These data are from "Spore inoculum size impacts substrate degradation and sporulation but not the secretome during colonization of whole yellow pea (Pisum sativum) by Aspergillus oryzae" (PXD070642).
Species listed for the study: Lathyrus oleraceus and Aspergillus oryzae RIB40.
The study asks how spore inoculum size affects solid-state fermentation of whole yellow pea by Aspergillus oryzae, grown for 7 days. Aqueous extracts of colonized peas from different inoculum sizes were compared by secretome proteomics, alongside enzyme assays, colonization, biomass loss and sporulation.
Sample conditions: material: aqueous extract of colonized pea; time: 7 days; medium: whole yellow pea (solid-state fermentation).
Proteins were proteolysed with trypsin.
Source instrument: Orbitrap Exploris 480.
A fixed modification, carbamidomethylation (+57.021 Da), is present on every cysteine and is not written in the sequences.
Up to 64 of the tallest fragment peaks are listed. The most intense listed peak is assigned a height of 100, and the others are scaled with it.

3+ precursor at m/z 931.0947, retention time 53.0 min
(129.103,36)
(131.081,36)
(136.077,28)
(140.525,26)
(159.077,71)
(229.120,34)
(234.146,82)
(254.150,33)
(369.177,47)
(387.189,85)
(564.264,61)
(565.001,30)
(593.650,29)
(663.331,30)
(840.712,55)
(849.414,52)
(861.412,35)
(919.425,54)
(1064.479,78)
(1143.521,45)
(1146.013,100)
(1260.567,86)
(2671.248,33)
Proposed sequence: GTIDLYYQDHQENINHWVSQDSK isolated at M+1
Confidence in the match: 90%
Intensity explained: 69%; Backbone bonds with an ion: 9 of 22
Annotation:
(129.103,36) y1-H2O
(131.081,36) a2
(136.077,28) imm Y
(140.525,26) n/a
(159.077,71) b2
(229.120,34) ID internal
(234.146,82) y2
(254.150,33) b3-H2O
(369.177,47) b4-H2O
(387.189,85) b4
(564.264,61) y5
(565.001,30) n/a
(593.650,29) n/a
(663.331,30) b6
(840.712,55) n/a
(849.414,52) y7
(861.412,35) y14^2
(919.425,54) n/a
(1064.479,78) b17^2
(1143.521,45) n/a
(1146.013,100) y18^2
(1260.567,86) n/a
(2671.248,33) n/a